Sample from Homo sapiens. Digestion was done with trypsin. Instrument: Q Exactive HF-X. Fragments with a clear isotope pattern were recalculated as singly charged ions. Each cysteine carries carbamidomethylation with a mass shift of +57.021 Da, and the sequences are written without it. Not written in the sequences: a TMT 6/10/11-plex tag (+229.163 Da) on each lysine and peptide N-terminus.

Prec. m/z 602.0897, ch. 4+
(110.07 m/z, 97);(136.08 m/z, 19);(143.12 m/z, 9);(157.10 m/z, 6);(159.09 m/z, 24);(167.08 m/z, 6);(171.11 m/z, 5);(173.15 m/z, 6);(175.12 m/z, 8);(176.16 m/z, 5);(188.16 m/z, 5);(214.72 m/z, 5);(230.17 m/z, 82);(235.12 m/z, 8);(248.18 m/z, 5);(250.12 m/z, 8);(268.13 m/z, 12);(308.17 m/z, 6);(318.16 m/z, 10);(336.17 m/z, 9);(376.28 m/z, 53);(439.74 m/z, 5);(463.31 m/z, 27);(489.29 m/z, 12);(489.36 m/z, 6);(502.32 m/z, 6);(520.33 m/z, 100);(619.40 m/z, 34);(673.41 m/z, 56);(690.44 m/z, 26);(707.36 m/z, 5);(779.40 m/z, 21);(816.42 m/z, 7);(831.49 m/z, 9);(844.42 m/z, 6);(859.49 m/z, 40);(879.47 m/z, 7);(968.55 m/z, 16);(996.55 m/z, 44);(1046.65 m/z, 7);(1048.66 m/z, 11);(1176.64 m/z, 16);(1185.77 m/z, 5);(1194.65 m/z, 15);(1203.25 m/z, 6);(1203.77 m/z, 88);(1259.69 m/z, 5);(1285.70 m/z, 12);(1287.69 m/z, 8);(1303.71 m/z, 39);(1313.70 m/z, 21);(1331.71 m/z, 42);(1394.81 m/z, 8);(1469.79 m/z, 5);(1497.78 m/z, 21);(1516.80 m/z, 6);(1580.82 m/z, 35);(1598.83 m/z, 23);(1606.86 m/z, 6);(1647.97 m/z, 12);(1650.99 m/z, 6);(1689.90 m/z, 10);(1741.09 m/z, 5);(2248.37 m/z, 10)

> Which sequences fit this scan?
#1 ATSLAWHPTHPSTVAVGSK 99%

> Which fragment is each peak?
110.07 (imm. H); 143.12 (internal VA-CO); 157.10 (internal VG); 159.09 (imm. W); 171.11 (internal VA); 230.17 (intact tag); 235.12 (internal HP); 318.16 (internal HPT-H2O); 336.17 (internal HPT); 376.28 (y1); 463.31 (y2); 489.29 (b3); 502.32 (y3-H2O); 520.33 (y3); 619.40 (y4); 673.41 (b5); 690.44 (y5); 831.49 (a6); 859.49 (b6); 968.55 (a7); 996.55 (b7); 1176.64 (b9-H2O); 1194.65 (b9); 1303.71 (a10); 1313.70 (b10-H2O); 1331.71 (b10); 1497.78 (b12-H2O); 1598.83 (b13-H2O)

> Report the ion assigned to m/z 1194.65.
Ion: b9. m/z: 1194.65. Corresponds to the first 9 residues (ATSLAWHPT), charge 1+.

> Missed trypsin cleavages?
No missed sites.

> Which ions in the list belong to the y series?
y1, y2, y3, y4 and y5.